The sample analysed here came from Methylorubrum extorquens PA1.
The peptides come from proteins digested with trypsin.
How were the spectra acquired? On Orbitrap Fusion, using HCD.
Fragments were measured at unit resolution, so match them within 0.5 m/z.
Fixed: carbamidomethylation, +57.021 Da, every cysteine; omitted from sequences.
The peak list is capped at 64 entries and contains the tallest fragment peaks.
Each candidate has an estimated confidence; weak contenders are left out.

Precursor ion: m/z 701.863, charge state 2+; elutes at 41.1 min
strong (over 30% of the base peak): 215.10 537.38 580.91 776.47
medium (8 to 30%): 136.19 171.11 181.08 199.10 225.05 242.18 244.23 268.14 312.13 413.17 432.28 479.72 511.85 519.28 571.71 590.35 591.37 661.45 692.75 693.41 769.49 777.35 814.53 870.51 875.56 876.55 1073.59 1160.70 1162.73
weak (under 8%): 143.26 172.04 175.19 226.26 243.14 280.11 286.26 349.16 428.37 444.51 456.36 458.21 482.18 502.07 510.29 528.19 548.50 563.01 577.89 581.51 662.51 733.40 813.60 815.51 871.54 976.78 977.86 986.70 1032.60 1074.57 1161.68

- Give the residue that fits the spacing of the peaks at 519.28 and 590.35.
  The peaks are 71.07 apart, matching alanine (A) with residue mass 71.04.

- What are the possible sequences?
    EISPTVDAASGTVR, high

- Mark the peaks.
  175.19: y1; 215.10: a2; 225.05: b2-18; 243.14: b2; 312.13: b3-18; 432.28: y4; 510.29: b5-18; 519.28: y5; 537.38: y11^2+; 580.91: y12^2+; 590.35: y6; 661.45: y7; 662.51: y7 iso1; 692.75: precursor-18^2+; 776.47: y8; 777.35: y8 iso1; 813.60: b8; 875.56: y9; 876.55: y9 iso1; 1073.59: y11; 1074.57: y11 iso1; 1160.70: y12; 1161.68: y12 iso1

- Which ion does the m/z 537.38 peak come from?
  m/z: 537.38 | Ion: y11^2+ | Description: the last 11 residues (PTVDAASGTVR), charge 2+

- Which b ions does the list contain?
  b2 and b8.